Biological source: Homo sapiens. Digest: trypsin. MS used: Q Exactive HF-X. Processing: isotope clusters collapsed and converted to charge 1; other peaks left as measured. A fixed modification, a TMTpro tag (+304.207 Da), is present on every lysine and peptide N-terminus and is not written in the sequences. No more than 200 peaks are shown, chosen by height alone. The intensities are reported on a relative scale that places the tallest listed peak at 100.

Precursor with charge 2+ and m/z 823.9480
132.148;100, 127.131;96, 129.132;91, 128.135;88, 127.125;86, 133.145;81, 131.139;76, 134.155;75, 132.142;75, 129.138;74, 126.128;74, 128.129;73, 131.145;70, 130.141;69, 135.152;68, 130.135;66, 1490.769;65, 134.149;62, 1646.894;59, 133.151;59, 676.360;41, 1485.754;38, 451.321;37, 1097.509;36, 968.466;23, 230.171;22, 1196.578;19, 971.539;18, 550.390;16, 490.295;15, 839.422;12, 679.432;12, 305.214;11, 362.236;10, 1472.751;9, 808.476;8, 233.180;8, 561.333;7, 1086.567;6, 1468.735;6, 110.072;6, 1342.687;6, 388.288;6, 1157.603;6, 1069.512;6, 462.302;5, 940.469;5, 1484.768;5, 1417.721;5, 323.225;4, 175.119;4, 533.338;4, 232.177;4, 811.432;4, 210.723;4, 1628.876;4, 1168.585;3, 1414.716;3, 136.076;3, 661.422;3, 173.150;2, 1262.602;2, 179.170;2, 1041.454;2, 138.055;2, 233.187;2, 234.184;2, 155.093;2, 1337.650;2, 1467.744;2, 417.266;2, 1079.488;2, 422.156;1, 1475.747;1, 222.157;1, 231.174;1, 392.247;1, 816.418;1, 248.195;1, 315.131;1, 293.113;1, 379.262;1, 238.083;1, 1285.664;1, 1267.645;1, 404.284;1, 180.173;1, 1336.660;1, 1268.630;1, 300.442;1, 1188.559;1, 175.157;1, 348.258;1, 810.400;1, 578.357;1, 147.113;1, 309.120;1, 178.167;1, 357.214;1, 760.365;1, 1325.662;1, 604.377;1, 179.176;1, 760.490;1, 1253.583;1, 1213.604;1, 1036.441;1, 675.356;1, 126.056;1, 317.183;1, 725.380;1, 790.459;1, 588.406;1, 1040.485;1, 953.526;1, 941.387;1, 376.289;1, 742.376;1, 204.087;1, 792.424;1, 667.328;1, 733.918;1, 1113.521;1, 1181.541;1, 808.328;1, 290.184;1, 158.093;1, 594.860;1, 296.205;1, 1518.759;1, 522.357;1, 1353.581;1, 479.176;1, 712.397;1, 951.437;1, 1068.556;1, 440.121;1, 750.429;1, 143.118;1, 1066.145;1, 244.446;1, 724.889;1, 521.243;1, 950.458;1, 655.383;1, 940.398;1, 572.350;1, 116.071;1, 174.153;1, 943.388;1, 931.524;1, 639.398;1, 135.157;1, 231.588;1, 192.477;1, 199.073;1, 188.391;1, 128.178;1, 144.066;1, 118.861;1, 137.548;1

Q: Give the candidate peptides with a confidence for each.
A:
- GQADYEEVK: 99%

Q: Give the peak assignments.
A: 451.321 = y1; 550.390 = y2; 679.432 = y3; 808.476 = y4; 971.539 = y5; 1086.567 = y6; 1157.603 = y7; 1285.664 = y8; 362.236 = b1; 490.295 = b2; 561.333 = b3; 676.360 = b4; 839.422 = b5; 968.466 = b6; 1097.509 = b7; 1196.578 = b8; 661.422 = y3-H2O; 790.459 = y4-H2O; 953.526 = y5-H2O; 1068.556 = y6-H2O; 1267.645 = y8-H2O; 1268.630 = y8-NH3; 950.458 = b6-H2O; 951.437 = b6-NH3; 462.302 = a2; 533.338 = a3; 811.432 = a5; 940.469 = a6; 1069.512 = a7; 1168.585 = a8; 1646.894 = prec; 293.113 = YE internal; 315.131 = QAD internal; 422.156 = YEE internal; 479.176 = ADYE internal; 136.076 = imm. Y; 305.214 = intact tag; 126.128 = reporter; 127.125 = reporter; 127.131 = reporter; 128.129 = reporter; 128.135 = reporter; 129.132 = reporter; 129.138 = reporter; 130.135 = reporter; 130.141 = reporter; 131.139 = reporter; 131.145 = reporter; 132.142 = reporter; 132.148 = reporter; 133.145 = reporter; 133.151 = reporter; 134.149 = reporter; 134.155 = reporter; 135.152 = reporter; 135.157 = reporter